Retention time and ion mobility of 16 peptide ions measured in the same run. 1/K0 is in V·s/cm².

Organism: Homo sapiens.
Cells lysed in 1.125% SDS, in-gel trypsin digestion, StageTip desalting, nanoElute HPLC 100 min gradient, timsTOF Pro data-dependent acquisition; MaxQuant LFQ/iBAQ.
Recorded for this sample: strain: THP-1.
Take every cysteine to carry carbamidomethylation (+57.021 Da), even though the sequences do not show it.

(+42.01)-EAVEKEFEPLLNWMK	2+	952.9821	89.1	1.149
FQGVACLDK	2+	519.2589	31.2	0.851
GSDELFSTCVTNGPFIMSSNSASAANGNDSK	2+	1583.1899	78.6	1.448
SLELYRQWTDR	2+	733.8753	39.7	0.993
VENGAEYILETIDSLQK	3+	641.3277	90.6	0.895
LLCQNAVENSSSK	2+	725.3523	17.5	0.980
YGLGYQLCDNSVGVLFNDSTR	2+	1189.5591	83.2	1.263
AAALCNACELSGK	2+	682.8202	25.6	0.944
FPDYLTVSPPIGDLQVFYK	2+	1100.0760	90.5	1.254
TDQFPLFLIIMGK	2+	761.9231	94.7	1.008
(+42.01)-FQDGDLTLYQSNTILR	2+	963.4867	83.9	1.131
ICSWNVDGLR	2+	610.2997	52.1	0.909
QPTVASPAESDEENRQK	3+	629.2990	10.2	0.926
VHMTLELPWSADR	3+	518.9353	71.6	0.763
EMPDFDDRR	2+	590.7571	22.1	0.896
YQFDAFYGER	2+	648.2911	58.2	0.939